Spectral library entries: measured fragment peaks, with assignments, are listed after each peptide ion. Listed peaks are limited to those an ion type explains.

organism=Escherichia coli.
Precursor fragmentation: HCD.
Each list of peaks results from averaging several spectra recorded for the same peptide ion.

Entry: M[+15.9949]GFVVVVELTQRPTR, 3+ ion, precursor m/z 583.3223
(102.055,4.1) imm E
(104.053,8.7) imm M
(120.081,37.3) imm F
(141.066,5.3) b2-CH4SO
(171.149,8.2) VV-CO internal
(175.119,14.1) y1
(177.069,9.1) a2
(199.144,8.4) VV internal
(201.124,5.4) VE-CO internal
(205.064,29.6) b2
(215.139,4.8) LT internal
(219.150,3.3) FV-CO internal
(229.118,6.7) VE internal
(247.144,2.5) FV internal
(288.135,12.1) b3-CH4SO
(304.164,3.8) GFV internal
(324.138,9.1) a3
(334.122,2.6) b3-H2O
(352.133,42.7) b3
(373.219,4.4) y3
(387.203,3.2) b4-CH4SO
(423.205,5.7) a4
(436.260,9.4) y7++
(451.200,6.5) b4
(486.272,2.8) b5-CH4SO
(500.780,5.7) y8++
(550.317,23.6) y9++
(561.990,28.5) precursor-CH4SO+++
(577.317,2.8) precursor-H2O+++
(577.647,11.6) precursor-NH3+++
(599.849,56.0) y10++
(649.383,100.0) y11++
(698.917,97.8) y12++
(741.402,3.8) y6-NH3
(772.451,25.9) y13++
(800.963,26.6) y14++
(1082.591,3.1) y9-NH3
Reliability: 99%

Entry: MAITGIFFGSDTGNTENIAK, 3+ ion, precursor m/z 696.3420
(147.113,32.7) y1
(159.076,8.3) TG internal
(171.113,11.5) GI internal
(175.090,77.3) a2
(177.102,11.7) FG-CO internal
(187.144,8.0) IT-CO internal
(189.087,8.4) DT-CO internal
(197.128,8.3) IT-H2O internal
(200.139,12.9) y2-H2O
(203.085,100.0) b2
(205.098,46.2) FG internal
(215.139,24.2) IT internal
(217.081,6.7) DT internal
(218.150,59.2) y2
(228.134,9.0) NI internal
(267.149,44.6) FF-CO internal
(286.176,7.6) AIT internal
(295.144,22.6) FF internal
(316.168,24.5) b3
(318.181,14.9) GIF internal
(331.234,14.7) y3
(343.197,17.6) AITG internal
(352.164,8.5) FFG internal
(407.155,12.9) FGSD internal
(417.216,12.5) b4
(419.228,12.6) TGIF internal
(445.276,31.5) y4
(446.243,15.4) a5
(456.227,15.1) b5-H2O
(474.237,49.3) b5
(559.327,15.4) a6
(569.310,8.0) b6-H2O
(574.318,21.7) y5
(587.322,22.7) b6
(675.366,33.4) y6
(706.393,5.8) a7
(734.389,18.6) b7
(789.410,28.4) y7
(828.420,6.8) y8-H2O
(829.406,13.7) y8-NH3
(846.431,78.1) y8
(1062.503,22.7) y10
(1149.535,14.4) y11
(1188.545,21.9) y12-H2O
(1335.617,11.1) y13-H2O
(1353.625,11.7) y13
Reliability: 99%